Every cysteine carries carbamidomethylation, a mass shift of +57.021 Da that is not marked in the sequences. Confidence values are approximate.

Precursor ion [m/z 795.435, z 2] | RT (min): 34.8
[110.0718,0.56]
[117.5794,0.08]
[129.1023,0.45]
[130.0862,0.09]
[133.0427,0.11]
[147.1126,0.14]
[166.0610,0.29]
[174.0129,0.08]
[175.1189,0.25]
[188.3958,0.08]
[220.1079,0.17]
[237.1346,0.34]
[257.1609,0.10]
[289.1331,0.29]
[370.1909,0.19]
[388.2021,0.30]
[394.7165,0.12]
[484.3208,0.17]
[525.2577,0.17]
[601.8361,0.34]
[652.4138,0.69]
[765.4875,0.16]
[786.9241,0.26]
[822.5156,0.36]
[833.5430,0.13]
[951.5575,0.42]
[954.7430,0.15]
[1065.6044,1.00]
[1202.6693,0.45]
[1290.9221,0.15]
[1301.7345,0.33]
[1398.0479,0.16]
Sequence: CKVHNEGLPAPIVR
Posterior probability: 99%
Could also be: none found
Mods: only the fixed ones; Calculated monoisotopic mass: 1588.8508 Da; Explained intensity: 76%; Bonds covered: 9 of 13; Protein match: Ig-like domain-containing protein (A0A3Q1M3L6); Neutral mass: 1588.855 Da
Fragment assignments:
mz,ion
175.1189,y1
484.3208,y4
652.4138,y6
765.4875,y7
822.5156,y8
951.5575,y9
1065.6044,y10
1202.6693,y11
601.8361,y11(2+)
1301.7345,y12
289.1331,b2
388.2021,b3
525.2577,b4
257.1609,y2-NH3
370.1909,b3-H2O
133.0427,a1
786.9241,parent-NH3(2+)
237.1346,int. VH
110.0718,imm H

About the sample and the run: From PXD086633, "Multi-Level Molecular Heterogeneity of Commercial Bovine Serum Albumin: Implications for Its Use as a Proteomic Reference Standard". Sample from Bos taurus. Conditions of this sample: material: commercial serum albumin preparation; commercial source: Amersham/GE Healthcare; extract: reduced, carbamidomethylated, trypsin digest. Protease used: trypsin. Acquisition details: instrument Q Exactive, fragmentation HCD.